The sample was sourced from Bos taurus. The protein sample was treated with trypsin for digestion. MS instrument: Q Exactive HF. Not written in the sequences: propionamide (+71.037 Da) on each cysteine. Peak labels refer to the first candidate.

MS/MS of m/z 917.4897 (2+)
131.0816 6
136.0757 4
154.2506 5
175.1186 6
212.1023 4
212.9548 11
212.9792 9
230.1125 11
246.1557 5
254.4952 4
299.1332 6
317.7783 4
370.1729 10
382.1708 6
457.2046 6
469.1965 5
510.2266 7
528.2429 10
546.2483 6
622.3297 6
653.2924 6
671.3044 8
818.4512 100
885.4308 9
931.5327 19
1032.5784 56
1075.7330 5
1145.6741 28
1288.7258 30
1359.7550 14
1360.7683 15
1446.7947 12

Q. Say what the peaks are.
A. 131.0816 -> a2+, 175.1186 -> y1+, 212.1023 -> int. TQ-H2O, 230.1125 -> int. TQ, 246.1557 -> y2+, 370.1729 -> b4-H2O+, 457.2046 -> b5-H2O+, 528.2429 -> b6-H2O+, 546.2483 -> b6+, 622.3297 -> y5+, 671.3044 -> b7-H2O+, 818.4512 -> y7+, 885.4308 -> b9-H2O+, 931.5327 -> y8+, 1032.5784 -> y9+, 1145.6741 -> y10+, 1288.7258 -> y11+, 1359.7550 -> y12+, 1360.7683 -> y12+ isotope, 1446.7947 -> y13+

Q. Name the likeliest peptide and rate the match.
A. SATQSAE[Methyl]ITIPVTFQAR (90%)